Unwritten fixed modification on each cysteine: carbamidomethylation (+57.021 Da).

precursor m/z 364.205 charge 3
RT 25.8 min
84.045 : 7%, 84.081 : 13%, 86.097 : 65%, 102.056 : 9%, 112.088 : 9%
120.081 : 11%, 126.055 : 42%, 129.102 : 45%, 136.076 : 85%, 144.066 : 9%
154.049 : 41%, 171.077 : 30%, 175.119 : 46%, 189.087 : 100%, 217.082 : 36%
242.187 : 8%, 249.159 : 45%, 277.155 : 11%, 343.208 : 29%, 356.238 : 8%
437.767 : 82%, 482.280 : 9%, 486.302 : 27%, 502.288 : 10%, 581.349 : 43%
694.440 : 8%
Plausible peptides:
- SEYIVRPAR - almost certain
Modifications: none; Elemental formula: C48H79N15O14; Theoretical neutral mass: 1089.5931 Da; Share of listed intensity explained: 73%; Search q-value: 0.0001; Protein match: Amino-acid N-acetyltransferase (NMQ05_15685, A0ACD4B4W9); Position in protein: 2-10; Precursor neutral mass: 1089.593 Da
Peaks accounted for:
175.119	y1
343.208	y3
356.238	y6^2
437.767	y7^2
502.288	y8^2
217.082	b2
482.280	y4-17
581.349	y5-17
694.440	y6-17
189.087	a2
249.159	internal-YI-28
277.155	internal-YI
84.045	E-18 immonium
86.097	L/I immonium
102.056	E immonium
112.088	R-17 immonium
136.076	Y immonium

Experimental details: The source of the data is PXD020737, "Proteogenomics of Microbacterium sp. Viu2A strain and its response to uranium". The sample was obtained from Microbacterium sp. Sample details: strain: Viu2A. Protease used: trypsin. Tandem mass spectra were obtained on Q Exactive HF.